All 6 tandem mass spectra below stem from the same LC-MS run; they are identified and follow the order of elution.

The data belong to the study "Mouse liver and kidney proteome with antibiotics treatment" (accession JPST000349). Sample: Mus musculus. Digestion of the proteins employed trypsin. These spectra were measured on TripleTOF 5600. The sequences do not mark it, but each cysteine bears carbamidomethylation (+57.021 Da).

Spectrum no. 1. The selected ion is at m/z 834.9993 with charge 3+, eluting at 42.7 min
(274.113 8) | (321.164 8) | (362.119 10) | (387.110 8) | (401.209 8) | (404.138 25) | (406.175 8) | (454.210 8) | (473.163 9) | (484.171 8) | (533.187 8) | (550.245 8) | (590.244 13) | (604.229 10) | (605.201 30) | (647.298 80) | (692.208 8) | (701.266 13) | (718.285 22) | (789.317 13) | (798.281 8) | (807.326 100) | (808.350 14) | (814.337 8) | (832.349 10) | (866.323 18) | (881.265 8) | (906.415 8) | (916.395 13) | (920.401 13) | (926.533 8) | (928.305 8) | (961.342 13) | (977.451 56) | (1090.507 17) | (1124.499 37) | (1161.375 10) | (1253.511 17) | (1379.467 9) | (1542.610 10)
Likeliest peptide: NSCQDINECEEFGICPQSCR [probable, 90%]
Modified residues: only the fixed ones
Error: +3.7 ppm
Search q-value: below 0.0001
Protein's organism: Mus musculus
Explained peaks: {"362.119": "b3", "550.245": "y4", "605.201": "b5", "647.298": "y5", "701.266": "b6-NH3", "718.285": "b6", "789.317": "y6-H2O", "807.326": "y6", "920.401": "y7", "1124.499": "y9", "1379.467": "b11", "1542.610": "y12"}

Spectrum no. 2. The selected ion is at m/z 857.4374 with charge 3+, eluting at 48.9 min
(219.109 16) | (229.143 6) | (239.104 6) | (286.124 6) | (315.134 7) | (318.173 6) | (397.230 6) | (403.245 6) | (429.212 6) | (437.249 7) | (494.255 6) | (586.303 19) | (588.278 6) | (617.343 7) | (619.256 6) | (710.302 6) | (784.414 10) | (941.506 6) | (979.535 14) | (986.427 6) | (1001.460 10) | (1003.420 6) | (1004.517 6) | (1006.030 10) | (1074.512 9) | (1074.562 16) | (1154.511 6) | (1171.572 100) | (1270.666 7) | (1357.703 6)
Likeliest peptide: FAVELEGEQPISVPPSTNHTVYR [probable, 90%]
Modified residues: none
Error: +3.5 ppm
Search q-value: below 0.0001
Protein's organism: Mus musculus
Explained peaks: {"219.109": "b2", "429.212": "b4-H2O", "437.249": "y3", "586.303": "y10 2+", "784.414": "y14 2+", "986.427": "b9-NH3", "1074.512": "y9", "1171.572": "y10", "1270.666": "y11", "1357.703": "y12"}

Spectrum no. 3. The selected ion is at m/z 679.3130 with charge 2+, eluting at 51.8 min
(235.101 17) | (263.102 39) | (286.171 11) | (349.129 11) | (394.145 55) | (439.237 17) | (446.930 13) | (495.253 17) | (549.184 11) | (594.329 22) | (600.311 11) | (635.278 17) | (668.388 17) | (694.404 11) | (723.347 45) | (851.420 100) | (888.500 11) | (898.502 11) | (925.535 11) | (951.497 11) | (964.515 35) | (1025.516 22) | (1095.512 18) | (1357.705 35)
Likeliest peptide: DFMIQGGDFTAR [probable, 90%]
Modified residues: none
Error: -1.3 ppm
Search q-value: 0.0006
Protein's organism: Mus musculus
Explained peaks: {"263.102": "b2", "394.145": "b3", "635.278": "b5", "723.347": "y7", "1095.512": "y10"}

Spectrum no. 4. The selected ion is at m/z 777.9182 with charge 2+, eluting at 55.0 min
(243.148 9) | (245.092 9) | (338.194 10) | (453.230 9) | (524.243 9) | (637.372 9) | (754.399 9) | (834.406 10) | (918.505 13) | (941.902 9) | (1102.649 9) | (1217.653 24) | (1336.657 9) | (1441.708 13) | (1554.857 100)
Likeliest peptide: SLHDALCVLAQTVK [probable, 90%]
Modified residues: only the fixed ones
Error: -1.1 ppm
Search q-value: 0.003
Protein's organism: Mus musculus
Explained peaks: {"524.243": "b5", "918.505": "y8", "1102.649": "y10", "1217.653": "y11"}

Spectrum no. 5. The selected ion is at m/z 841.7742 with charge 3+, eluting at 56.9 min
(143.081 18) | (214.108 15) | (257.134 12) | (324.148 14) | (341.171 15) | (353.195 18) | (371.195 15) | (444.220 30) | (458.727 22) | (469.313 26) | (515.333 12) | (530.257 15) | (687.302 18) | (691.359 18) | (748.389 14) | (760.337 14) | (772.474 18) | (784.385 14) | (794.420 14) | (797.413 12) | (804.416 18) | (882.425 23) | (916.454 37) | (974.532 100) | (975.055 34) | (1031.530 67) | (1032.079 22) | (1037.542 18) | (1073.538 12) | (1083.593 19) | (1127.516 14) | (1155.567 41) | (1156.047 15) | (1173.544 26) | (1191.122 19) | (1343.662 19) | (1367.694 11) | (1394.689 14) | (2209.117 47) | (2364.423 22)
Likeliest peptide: AAATFNPELITHILDGSPENTRR [probable, 90%]
Modified residues: none
Error: +5.2 ppm
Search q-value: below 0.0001
Explained peaks: {"143.081": "b2", "444.220": "b5-H2O", "458.727": "y8 2+", "748.389": "y13 2+", "804.416": "b15 2+", "916.454": "y8", "974.532": "y17 2+", "1031.530": "y18 2+", "1127.516": "y10-NH3", "1155.567": "y20 2+", "1191.122": "y21 2+", "1394.689": "y12", "2209.117": "y19"}

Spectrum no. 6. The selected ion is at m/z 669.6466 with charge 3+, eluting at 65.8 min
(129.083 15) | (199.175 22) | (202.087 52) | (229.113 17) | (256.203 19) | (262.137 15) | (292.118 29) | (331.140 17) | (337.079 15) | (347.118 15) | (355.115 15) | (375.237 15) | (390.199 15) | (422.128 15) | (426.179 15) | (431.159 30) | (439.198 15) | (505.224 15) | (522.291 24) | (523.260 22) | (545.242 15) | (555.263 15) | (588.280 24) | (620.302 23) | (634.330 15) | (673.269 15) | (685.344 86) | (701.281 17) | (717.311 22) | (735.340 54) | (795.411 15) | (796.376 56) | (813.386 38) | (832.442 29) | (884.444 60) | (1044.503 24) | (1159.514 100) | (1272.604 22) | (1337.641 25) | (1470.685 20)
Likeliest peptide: SNEYQLIDCAQYFLDK [probable, 90%]
Modified residues: only the fixed ones
Error: +4.4 ppm
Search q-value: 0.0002
Protein's organism: Mus musculus
Explained peaks: {"262.137": "y2", "439.198": "internal QYF", "522.291": "y4", "685.344": "y5", "717.311": "b6-H2O", "735.340": "b6", "795.411": "y6-H2O", "796.376": "y6-NH3", "884.444": "y7", "1044.503": "y8", "1159.514": "y9", "1272.604": "y10"}